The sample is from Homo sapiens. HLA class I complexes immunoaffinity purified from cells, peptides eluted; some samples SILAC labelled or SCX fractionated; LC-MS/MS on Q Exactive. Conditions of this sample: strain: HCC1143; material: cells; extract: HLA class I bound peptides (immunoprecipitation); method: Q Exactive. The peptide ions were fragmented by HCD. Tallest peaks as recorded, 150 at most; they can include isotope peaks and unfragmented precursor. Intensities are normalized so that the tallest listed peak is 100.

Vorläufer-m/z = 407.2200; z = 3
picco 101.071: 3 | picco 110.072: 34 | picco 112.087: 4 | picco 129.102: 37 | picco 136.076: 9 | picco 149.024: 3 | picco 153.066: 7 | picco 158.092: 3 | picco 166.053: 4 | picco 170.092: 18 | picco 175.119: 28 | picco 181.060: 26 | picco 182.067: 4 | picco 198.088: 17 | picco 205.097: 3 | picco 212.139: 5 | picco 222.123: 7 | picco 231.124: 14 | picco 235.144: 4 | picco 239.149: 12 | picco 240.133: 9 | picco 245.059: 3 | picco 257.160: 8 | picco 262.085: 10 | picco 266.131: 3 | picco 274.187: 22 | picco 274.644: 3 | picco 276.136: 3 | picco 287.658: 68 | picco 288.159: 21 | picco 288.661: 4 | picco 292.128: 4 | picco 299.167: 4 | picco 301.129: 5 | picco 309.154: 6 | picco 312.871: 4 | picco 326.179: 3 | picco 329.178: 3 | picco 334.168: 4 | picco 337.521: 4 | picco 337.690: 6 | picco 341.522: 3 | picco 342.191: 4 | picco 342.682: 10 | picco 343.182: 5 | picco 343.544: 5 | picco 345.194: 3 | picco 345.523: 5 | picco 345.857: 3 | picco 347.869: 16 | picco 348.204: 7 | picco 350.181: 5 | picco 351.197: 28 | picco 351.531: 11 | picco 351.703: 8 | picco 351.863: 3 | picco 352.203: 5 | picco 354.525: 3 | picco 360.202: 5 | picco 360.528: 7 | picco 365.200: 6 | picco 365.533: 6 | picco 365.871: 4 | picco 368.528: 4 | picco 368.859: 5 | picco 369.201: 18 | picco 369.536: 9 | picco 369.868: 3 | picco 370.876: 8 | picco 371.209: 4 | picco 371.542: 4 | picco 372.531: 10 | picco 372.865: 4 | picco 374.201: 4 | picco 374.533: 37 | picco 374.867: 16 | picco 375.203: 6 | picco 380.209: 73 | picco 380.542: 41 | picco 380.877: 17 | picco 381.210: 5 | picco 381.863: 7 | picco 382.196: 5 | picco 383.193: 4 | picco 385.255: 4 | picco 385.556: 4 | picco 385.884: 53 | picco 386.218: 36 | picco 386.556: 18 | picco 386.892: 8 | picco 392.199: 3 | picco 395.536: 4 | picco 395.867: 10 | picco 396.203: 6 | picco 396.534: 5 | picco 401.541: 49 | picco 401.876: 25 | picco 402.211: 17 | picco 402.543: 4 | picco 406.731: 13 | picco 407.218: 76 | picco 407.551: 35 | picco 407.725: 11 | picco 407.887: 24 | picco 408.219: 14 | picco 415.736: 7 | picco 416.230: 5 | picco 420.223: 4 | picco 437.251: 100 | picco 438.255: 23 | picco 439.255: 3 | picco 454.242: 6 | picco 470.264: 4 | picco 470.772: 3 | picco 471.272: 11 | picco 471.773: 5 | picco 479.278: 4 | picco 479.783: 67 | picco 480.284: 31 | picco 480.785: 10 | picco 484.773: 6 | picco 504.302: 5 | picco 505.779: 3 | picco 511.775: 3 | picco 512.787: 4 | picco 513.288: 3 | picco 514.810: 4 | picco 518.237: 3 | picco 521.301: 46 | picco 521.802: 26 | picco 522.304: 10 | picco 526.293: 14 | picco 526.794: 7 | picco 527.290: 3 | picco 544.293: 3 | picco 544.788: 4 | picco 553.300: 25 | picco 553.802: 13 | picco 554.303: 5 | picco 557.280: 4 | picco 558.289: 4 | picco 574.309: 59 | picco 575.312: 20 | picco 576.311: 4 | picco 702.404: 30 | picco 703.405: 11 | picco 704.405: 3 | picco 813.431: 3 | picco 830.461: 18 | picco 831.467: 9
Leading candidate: NM[Oxidation]KQKHYVR (prob. 0.90)
PTMs: oxidation on M2
Chemical formula: C52H86N18O14S
Theoretical neutral mass: 1218.6292 Da
Share of listed intensity explained: 63%
From protein: ATP-dependent DNA helicase Q4 (RECQL4, O94761)
Location: 357-365
Species: Homo sapiens
Order not shown by the fragments: none
Assignments: 101.071 imm. Q, 110.072 imm. H, 112.087 imm. R-17, 136.076 imm. Y, 158.092 y1-17, 175.119 y1, 198.088 b2-64, 245.059 b2-17, 257.160 y2-17, 262.085 b2, 274.187 y2, 276.136 internal-M[Oxidation]K, 287.658 y4(2+), 288.159 y4(2+)+i, 288.661 y4(2+)+2i, 301.129 internal-HY, 351.703 y5(2+), 352.203 y5(2+)+i, 369.201 y8(3+), 369.536 y8(3+)+i, 369.868 y8(3+)+2i, 383.193 b6-18(2+), 385.255 internal-KQK, 385.884 precursor-64(3+), 386.218 precursor-64(3+)+i, 386.556 precursor-64(3+)+2i, 386.892 precursor-64(3+)+3i, 392.199 b6(2+), 401.541 precursor-17(3+), 401.876 precursor-17(3+)+i, 402.211 precursor-17(3+)+2i, 402.543 precursor-17(3+)+3i, 407.218 precursor(3+), 407.551 precursor(3+)+i, 407.887 precursor(3+)+2i, 408.219 precursor(3+)+3i, 415.736 y6(2+), 420.223 y3-17, 437.251 y3, 438.255 y3+i, 439.255 y3+2i, 454.242 b4-64, 471.272 y7-17(2+), 471.773 y7-17(2+)+i, 479.783 y7(2+), 480.284 y7(2+)+i, 480.785 y7(2+)+2i, 518.237 b4, 521.301 y8-64(2+), 521.802 y8-64(2+)+i, 522.304 y8-64(2+)+2i, 544.788 y8-17(2+), 553.300 y8(2+), 553.802 y8(2+)+i, 554.303 y8(2+)+2i, 557.280 y4-17, 574.309 y4, 575.312 y4+i, 576.311 y4+2i, 702.404 y5, 703.405 y5+i, 704.405 y5+2i, 813.431 y6-17, 830.461 y6, 831.467 y6+i